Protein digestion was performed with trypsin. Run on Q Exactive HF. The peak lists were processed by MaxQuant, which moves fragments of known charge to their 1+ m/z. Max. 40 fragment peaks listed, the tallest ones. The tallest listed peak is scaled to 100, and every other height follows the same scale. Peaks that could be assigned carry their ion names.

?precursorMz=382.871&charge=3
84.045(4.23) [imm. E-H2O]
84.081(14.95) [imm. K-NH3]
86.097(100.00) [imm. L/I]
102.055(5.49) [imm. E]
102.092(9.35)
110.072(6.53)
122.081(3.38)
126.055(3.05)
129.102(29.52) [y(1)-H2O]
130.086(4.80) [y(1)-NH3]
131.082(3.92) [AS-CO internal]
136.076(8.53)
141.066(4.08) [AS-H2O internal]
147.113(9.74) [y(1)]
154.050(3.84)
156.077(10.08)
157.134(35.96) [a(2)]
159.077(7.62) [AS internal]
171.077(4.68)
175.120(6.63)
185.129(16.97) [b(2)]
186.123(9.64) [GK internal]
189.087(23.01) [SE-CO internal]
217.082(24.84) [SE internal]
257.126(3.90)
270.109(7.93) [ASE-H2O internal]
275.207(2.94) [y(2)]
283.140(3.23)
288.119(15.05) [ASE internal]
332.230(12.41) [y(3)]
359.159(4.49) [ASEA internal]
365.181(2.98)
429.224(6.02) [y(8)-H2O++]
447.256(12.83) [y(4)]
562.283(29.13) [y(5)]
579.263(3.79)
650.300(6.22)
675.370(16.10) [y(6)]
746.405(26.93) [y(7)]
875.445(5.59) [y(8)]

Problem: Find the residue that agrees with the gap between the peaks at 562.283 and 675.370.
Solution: gap=113.087; residue=leucine or isoleucine (L/I); residue mass=113.084

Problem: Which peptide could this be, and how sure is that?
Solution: LASEAIDDGKK - 0.99

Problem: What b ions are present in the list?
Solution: b2.

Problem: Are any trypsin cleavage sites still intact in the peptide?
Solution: 1, after K10.

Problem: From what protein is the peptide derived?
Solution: Glutamate synthase [NADH] (GLT1, Q12680, Saccharomyces cerevisiae), residues 661 to 671.